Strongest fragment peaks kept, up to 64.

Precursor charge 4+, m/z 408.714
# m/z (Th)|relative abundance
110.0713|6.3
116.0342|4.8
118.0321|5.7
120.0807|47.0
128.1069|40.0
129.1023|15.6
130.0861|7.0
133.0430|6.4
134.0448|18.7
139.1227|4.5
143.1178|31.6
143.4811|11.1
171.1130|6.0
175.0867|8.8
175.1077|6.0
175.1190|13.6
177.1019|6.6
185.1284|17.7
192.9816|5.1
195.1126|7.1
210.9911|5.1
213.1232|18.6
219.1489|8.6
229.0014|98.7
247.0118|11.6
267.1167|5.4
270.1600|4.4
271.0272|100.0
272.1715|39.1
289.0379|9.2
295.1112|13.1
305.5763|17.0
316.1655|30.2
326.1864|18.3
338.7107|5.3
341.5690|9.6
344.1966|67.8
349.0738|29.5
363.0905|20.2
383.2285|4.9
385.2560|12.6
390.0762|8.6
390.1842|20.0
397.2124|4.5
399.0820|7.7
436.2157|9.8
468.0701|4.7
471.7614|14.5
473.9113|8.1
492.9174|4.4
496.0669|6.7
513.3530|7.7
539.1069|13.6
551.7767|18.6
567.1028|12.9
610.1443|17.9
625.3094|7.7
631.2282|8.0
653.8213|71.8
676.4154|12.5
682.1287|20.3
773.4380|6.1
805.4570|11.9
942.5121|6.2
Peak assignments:
m/z 175.1190: y1 +R
m/z 272.1715: y2 +P
m/z 385.2560: y3 +L
m/z 513.3530: y4 +K
m/z 676.4154: y5 +Y
m/z 338.7107: y5++
m/z 805.4570: y6 +E
m/z 942.5121: y7 +H
m/z 471.7614: y7++
m/z 551.7767: y8++ +C[Carbamidomethyl]
m/z 625.3094: y9++ +F
m/z 653.8213: y10++ +G
m/z 436.2157: y10+++
m/z 473.9113: y11+++ +I
m/z 492.9174: y12+++ +G
m/z 213.1232: b2 +[Acetyl]-IG
m/z 383.2285: b4 +IG
m/z 195.1126: b2-H2O
m/z 128.1069: a1
m/z 185.1284: a2
m/z 110.0713: imm(H)
m/z 120.0807: imm(F)
m/z 133.0430: imm(C(cam))
Proposed sequence: [Acetyl]-IGIGFC[Carbamidomethyl]HEYKLPR [75%] / something else [25%]
Measured neutral mass: 1630.827 Da

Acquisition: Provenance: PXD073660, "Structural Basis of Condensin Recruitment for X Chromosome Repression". The biological material was derived from Caenorhabditis elegans. The sample: treatment: BS3 cross-linking; dose: 0.5 mM BS3; extract: in-gel trypsin digest of cross-linked bands. Protein digestion was performed with trypsin. These spectra were measured on Orbitrap Ascend.